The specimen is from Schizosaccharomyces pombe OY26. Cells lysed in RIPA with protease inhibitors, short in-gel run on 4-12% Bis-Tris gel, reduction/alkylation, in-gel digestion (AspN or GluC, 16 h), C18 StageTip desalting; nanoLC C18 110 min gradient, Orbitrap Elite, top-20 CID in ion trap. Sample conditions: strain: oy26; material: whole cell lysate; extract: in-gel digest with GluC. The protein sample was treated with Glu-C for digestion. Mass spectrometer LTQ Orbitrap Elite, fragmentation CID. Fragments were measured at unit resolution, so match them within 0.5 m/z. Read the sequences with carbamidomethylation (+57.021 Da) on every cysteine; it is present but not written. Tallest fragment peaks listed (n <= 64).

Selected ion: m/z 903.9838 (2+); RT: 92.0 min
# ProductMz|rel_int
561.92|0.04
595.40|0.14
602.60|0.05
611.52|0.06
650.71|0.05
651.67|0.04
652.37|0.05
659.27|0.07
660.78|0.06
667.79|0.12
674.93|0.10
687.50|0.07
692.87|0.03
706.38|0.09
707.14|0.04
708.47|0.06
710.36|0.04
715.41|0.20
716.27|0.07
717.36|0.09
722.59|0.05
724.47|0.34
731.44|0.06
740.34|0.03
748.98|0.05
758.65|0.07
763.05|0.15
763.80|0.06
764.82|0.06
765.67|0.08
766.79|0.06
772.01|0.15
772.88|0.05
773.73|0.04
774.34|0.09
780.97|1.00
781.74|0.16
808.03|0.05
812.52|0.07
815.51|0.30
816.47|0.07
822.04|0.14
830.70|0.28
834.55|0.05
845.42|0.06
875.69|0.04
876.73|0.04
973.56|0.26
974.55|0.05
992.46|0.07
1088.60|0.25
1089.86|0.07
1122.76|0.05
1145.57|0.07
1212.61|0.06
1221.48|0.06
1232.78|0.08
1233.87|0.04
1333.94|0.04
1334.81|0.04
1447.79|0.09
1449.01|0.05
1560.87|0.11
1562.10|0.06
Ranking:
- VLLIRGYSADGSTNLVE [0.99]
Chemical formula: C79H131N21O27
Calculated mass: 1805.9523 Da
Matched intensity: 49%
Protein's organism: Schizosaccharomyces pombe
Order not fixed by the main ion series: V1-R5, S8-A9, T13-N14
Annotated peaks: 595.40 [b5], 652.37 [b6], 724.47 [b14++], 780.97 [b15++], 815.51 [b7], 830.70 [b16++], 973.56 [b9], 974.55 [b9 13C], 992.46 [y10], 1088.60 [b10], 1145.57 [b11], 1212.61 [y12], 1232.78 [b12], 1233.87 [b12 13C], 1447.79 [b14], 1560.87 [b15]